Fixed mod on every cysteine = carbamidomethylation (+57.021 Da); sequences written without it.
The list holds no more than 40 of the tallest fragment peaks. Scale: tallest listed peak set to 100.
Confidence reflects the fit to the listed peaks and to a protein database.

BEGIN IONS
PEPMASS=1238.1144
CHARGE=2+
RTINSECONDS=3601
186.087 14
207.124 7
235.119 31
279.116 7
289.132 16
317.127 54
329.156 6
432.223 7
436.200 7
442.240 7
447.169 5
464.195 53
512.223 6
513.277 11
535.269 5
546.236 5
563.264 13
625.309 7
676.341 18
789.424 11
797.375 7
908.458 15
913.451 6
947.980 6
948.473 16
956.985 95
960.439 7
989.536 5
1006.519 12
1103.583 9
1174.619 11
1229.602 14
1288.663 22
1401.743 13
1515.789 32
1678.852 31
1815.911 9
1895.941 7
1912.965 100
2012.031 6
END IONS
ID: NAMFVPHYNLNANSIIYALN[Ammonia-loss]GR (likely)
Neutral mass: 2474.214 Da
Fragment annotation: y3 329.156 | y4 442.240 | y5 513.277 | y6 676.341 | y7 789.424 | y9 989.536 | y10 1103.583 | y11 1174.619 | y12 1288.663 | y13 1401.743 | y14 1515.789 | y15 1678.852 | y16 1815.911 | y16^2 908.458 | y17 1912.965 | y17^2 956.985 | y18 2012.031 | y18^2 1006.519 | b2 186.087 | b3 317.127 | b4 464.195 | b5 563.264 | b7 797.375 | b8 960.439 | y17-NH3 1895.941 | y17-H2O^2 947.980 | y17-NH3^2 948.473 | b4-NH3 447.169 | b5-NH3 546.236 | a3 289.132 | a4 436.200 | a5 535.269 | parent-NH3^2 1229.602 | int PH-CO 207.124 | int PH 235.119 | int MF 279.116 | int PHYN 512.223 | int PHYNL 625.309

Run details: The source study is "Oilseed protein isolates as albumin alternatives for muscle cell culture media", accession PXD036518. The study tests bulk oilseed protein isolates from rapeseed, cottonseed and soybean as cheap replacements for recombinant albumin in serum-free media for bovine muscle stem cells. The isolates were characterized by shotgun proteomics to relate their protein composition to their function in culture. Sample details: organism: Glycine max; material: soybean protein isolate; extract: alkaline extraction, acid precipitation, soluble at pH 7.2, ultrafiltration 3 kDa. Proteolytic enzyme: trypsin. Acquired on Orbitrap Exploris 480 with HCD.